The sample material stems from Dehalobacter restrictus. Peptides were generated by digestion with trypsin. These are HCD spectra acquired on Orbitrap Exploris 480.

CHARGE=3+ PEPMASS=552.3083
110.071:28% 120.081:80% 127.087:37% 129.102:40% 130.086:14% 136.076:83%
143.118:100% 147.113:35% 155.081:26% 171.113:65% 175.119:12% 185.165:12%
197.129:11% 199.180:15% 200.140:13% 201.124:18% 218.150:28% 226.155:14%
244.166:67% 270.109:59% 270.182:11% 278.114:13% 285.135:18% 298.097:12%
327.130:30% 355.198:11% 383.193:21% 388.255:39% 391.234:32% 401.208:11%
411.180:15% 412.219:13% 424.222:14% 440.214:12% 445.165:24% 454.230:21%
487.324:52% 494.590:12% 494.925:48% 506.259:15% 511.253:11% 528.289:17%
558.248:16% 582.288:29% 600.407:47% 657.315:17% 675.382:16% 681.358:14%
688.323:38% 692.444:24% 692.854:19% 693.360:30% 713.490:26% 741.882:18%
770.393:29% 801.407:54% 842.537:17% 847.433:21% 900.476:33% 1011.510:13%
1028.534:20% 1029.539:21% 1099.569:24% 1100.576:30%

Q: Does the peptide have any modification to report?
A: No, none to report.

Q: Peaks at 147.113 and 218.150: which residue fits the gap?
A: The peaks are 71.037 apart, matching alanine (A) with residue mass 71.037.

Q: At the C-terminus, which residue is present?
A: Lysine, symbol K.

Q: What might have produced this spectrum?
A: AVYNTTYEILVGIAK
Confidence: very strong, 99%
Other candidates: n/a

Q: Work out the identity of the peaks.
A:
129.102	y1-H2O
130.086	y1-NH3
136.076	immonium Y
143.118	a2
147.113	y1
171.113	b2
200.140	y2-H2O
201.124	y2-NH3
218.150	y2
244.166	y5²⁺
270.182	int. LVG
388.255	y4
487.324	y5
600.407	y6
713.490	y7
842.537	y8
Probable second peptide in the scan: IGPGDLAQVLC(cam)HFPK (3+), giving y3 391.234, b5 440.214, y4 528.289, y5 688.323, y6 801.407, y7 900.476, y8 1028.534, y9 1099.569